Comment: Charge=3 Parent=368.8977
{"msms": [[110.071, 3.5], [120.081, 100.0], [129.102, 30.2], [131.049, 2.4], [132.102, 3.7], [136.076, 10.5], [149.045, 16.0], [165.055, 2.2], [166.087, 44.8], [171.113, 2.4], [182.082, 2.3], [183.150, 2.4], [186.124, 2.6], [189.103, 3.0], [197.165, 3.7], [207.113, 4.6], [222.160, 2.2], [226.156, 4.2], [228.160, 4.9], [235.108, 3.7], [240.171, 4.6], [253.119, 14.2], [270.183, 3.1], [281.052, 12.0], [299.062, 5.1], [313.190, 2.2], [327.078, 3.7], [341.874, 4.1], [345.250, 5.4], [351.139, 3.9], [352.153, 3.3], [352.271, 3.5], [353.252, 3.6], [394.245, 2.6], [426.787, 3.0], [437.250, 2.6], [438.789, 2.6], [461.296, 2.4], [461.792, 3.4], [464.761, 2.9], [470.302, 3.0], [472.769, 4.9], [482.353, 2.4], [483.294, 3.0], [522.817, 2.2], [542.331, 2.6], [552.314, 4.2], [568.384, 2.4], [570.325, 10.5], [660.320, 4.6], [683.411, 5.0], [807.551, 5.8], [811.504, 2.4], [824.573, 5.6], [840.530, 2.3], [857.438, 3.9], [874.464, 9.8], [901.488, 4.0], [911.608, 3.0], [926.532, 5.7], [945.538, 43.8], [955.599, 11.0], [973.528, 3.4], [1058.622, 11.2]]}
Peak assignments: 120.08 -> F immonium, 129.10 -> b2++, 166.09 -> y1+, 186.12 -> internal KG, 226.16 -> internal PK, 235.11 -> y2-H2O+, 240.17 -> b2-NH3+, 253.12 -> y2+, 352.27 -> b3-H2O+, 353.25 -> b3-NH3+, 426.79 -> b8++, 461.30 -> b9-H2O++, 461.79 -> b9-NH3++, 470.30 -> b9++, 483.29 -> internal PKGTV, 570.33 -> internal PKGTVS
Candidates, best first:
1. KKLPKGTVSF	high, 90%
Modifications: none; Elemental formula: C52H89N13O13; Calculated monoisotopic mass: 1103.6703 Da; Precursor error: +0.9 ppm; Matched intensity: 48%; Backbone bonds with an ion: 3 of 9; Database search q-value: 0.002; Protein match: Cold shock domain-containing protein E1 (CSDE1, O75534); Taxon: Homo sapiens; Neutral mass: 1103.671 Da; Order not shown by the fragments: L3-V8

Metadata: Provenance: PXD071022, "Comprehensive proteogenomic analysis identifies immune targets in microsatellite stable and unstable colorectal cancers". Sample species: Homo sapiens. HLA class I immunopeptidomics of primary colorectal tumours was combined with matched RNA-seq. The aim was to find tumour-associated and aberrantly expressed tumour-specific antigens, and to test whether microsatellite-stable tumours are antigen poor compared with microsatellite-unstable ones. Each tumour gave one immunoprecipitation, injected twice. Sample details: material: primary tumor tissue (colon); clinical group: colorectal adenocarcinoma; extract: HLA class I peptides (W6/32 immunoprecipitation). Measurement was carried out with no protease digestion. Mass spectrometer: Orbitrap Ascend.